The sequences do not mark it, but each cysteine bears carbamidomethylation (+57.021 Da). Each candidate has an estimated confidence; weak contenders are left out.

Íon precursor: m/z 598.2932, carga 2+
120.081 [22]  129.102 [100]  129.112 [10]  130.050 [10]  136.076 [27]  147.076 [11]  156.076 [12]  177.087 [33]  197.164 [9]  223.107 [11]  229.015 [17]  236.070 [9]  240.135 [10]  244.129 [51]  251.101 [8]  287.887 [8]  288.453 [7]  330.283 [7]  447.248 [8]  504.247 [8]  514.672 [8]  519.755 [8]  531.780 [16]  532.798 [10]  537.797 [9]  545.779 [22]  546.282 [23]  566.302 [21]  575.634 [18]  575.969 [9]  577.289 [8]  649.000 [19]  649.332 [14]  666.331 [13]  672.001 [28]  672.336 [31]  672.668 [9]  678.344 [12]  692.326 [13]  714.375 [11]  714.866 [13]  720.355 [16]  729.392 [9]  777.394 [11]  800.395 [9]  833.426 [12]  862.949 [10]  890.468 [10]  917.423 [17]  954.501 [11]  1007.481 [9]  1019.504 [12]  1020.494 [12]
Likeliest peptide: KYIEDAIGESA (prob. 90%)
Modifications: none; Chemical formula: C52H82N12O20; Share of listed intensity explained: 15%; Bond coverage: 5 of 10; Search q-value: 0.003; Protein match: Vesicular glutamate transporter 1 (SLC17A7, Q9P2U7); Precursor neutral mass: 1194.572 Da; Order not shown by the fragments: K1-D5, S10-A11
Peaks accounted for:
120.081 [22](unknown)  129.102 [100](unknown)  129.112 [10](unknown)  130.050 [10](unknown)  136.076 [27](imm Y)  147.076 [11](unknown)  156.076 [12](unknown)  177.087 [33](y2)  197.164 [9](unknown)  223.107 [11](unknown)  229.015 [17](unknown)  236.070 [9](unknown)  240.135 [10](unknown)  244.129 [51](unknown)  251.101 [8](unknown)  287.887 [8](unknown)  288.453 [7](unknown)  330.283 [7](unknown)  447.248 [8](unknown)  504.247 [8](unknown)  514.672 [8](unknown)  519.755 [8](unknown)  531.780 [16](unknown)  532.798 [10](unknown)  537.797 [9](unknown)  545.779 [22](unknown)  546.282 [23](unknown)  566.302 [21](unknown)  575.634 [18](unknown)  575.969 [9](unknown)  577.289 [8](unknown)  649.000 [19](unknown)  649.332 [14](b5)  666.331 [13](unknown)  672.001 [28](unknown)  672.336 [31](unknown)  672.668 [9](unknown)  678.344 [12](unknown)  692.326 [13](unknown)  714.375 [11](unknown)  714.866 [13](unknown)  720.355 [16](b6)  729.392 [9](unknown)  777.394 [11](unknown)  800.395 [9](unknown)  833.426 [12](b7)  862.949 [10](unknown)  890.468 [10](b8)  917.423 [17](unknown)  954.501 [11](unknown)  1007.481 [9](unknown)  1019.504 [12](b9)  1020.494 [12](unknown)

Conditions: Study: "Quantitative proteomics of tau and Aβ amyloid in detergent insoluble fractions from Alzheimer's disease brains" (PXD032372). Sample source (organism): Homo sapiens. Conditions of this sample: material: frontal cortex; clinical group: Alzheimer's disease. Cleaved with Lys-N. Tandem mass spectra were obtained on Orbitrap Eclipse by means of HCD fragmentation.